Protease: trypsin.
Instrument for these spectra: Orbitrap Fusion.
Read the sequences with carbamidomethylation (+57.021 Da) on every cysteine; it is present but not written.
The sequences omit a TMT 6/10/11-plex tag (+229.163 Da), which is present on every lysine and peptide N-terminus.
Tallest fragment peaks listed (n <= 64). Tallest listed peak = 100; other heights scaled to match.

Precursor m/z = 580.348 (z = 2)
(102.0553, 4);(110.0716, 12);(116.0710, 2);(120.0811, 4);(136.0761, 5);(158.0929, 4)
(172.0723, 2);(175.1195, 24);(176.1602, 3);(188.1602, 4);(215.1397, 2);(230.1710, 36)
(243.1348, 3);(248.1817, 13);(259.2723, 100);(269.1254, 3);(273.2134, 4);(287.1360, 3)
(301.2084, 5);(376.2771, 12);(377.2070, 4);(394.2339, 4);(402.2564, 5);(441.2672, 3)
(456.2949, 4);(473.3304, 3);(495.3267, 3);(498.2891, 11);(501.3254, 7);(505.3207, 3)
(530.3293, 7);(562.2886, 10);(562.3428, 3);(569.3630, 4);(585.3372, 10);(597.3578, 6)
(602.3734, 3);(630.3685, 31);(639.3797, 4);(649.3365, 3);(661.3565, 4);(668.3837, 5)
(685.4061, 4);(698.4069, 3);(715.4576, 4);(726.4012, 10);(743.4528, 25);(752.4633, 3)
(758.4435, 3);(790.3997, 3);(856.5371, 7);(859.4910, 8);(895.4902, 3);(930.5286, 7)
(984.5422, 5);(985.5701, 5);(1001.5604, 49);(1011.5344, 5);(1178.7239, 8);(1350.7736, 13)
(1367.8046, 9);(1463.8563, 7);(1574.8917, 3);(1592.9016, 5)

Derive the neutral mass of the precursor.
Computed: 1158.681 Da. Method: (m/z − 1.00728) × 2.

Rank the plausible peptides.
ATVELLER
Estimated confidence: confident

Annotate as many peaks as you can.
y1: 175.1195
y4: 530.3293
y6: 758.4435
y7: 859.4910
b1: 301.2084
b2: 402.2564
b3: 501.3254
b4: 630.3685
b5: 743.4528
b6: 856.5371
y1-NH3: 158.0929
y2-NH3: 287.1360
a1: 273.2134
a3: 473.3304
a4: 602.3734
a5: 715.4576
imm E: 102.0553
intact tag: 230.1710

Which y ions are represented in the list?
y1, y4, y6 and y7.

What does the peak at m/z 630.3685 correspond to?
Assignment for m/z 630.3685: b4, i.e. the first 4 residues (ATVE), charge 1+.

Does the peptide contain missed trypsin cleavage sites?
None present.

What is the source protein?
Lactate utilization protein A (lutA, O07020), residues 21 to 28.